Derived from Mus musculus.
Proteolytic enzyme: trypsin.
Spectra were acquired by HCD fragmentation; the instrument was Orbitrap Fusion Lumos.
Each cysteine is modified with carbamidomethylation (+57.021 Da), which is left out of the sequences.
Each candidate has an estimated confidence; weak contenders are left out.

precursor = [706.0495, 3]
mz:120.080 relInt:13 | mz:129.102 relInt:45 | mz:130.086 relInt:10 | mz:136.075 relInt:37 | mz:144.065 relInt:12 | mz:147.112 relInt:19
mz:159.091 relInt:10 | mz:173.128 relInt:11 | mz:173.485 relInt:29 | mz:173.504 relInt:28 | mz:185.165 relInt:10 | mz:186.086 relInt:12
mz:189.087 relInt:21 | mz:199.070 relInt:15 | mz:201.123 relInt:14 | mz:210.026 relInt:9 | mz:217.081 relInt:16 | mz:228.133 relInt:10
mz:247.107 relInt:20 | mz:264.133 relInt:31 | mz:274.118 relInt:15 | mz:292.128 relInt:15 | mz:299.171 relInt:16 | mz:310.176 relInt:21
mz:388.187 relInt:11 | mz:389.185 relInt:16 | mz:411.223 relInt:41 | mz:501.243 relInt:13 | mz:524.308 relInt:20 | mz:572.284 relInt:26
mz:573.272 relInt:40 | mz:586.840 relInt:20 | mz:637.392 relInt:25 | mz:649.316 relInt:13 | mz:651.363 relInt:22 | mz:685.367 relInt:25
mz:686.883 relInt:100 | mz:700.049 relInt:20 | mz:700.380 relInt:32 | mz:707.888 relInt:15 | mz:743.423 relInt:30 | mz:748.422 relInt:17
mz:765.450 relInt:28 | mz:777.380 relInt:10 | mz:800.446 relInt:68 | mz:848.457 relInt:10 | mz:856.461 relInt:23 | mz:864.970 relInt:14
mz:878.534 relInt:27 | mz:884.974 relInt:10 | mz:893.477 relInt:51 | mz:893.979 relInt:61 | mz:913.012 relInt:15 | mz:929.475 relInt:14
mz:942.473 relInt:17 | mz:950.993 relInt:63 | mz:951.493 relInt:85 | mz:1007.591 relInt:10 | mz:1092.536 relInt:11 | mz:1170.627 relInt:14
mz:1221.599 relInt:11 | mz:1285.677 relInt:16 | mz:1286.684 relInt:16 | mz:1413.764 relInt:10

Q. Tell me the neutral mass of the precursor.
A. From (m/z − 1.00728) × 3 we get 2115.127 Da.

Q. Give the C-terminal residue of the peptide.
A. K = lysine.

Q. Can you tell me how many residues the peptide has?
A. A total of 17 residues.

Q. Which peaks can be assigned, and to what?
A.
m/z 147.112: y(1) +K
m/z 310.176: y(2) +Y
m/z 411.223: y(3) +T
m/z 524.308: y(4) +I
m/z 637.392: y(5) +L
m/z 765.450: y(6) +Q
m/z 878.534: y(7) +L
m/z 1007.591: y(8) +E
m/z 1170.627: y(9) +Y
m/z 1285.677: y(10) +D
m/z 1413.764: y(11) +K
m/z 856.461: y(14) 2+ +NAI
m/z 913.012: y(15) 2+ +I
m/z 292.128: b(2) +QY
m/z 129.102: y(1)-H2O
m/z 130.086: y(1)-NH3
m/z 748.422: y(6)-NH3
m/z 274.118: b(2)-H2O
m/z 388.187: b(3)-NH3
m/z 501.243: b(4)-H2O
m/z 572.284: b(5)-H2O
m/z 573.272: b(5)-NH3
m/z 685.367: b(6)-H2O
m/z 929.475: b(8)-NH3
m/z 1092.536: b(9)-NH3
m/z 264.133: a(2)
m/z 700.049: parent-H2O 3+
m/z 700.380: parent-NH3 3+
m/z 299.171: int. INA
m/z 136.075: Y immonium
m/z 1286.684: y(10) isotope

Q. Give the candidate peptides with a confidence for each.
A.
* QYINAIKDYELQLITYK - 99%

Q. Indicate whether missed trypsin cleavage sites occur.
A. 1, after K7.